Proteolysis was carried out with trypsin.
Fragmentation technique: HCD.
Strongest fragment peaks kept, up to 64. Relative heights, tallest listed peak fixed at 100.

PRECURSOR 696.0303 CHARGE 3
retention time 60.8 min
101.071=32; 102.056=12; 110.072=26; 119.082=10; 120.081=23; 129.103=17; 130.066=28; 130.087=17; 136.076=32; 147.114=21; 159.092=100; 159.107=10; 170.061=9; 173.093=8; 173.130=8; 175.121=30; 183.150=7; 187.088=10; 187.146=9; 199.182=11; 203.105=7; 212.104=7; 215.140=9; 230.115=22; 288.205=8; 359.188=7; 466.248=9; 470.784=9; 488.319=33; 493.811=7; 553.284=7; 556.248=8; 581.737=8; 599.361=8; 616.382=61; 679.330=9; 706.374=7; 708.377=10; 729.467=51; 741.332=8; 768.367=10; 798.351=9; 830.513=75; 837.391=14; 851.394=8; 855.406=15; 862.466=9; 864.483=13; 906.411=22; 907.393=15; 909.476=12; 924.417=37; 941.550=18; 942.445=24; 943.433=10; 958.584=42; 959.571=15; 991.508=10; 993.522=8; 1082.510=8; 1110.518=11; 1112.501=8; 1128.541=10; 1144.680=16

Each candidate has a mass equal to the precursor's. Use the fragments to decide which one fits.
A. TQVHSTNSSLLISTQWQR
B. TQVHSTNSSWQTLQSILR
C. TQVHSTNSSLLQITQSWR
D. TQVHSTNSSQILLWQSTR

Candidate B, TQVHSTNSSWQTLQSILR. b and y ion matches: 7 for A, 13 for B, 7 for C and 7 for D.

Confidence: very strong
Assignments:
ion	m/z
y1+	175.12
y2+	288.21
y4+	488.32
y5+	616.38
y6+	729.47
y7+	830.51
y8+	958.58
b2+	230.12
b4+	466.25
b5+	553.28
b7+	768.37
b8+	855.41
b9+	942.45
y5-NH3+	599.36
y8-NH3+	941.55
y8-H2O++	470.78
y12-NH3++	708.38
b2-H2O+	212.10
b8-H2O+	837.39
b9-H2O+	924.42
b10-H2O+	1110.52
b10-NH3++	556.25
TL-CO internal	187.15
TL internal	215.14
Q immonium	101.07
H immonium	110.07
W immonium	159.09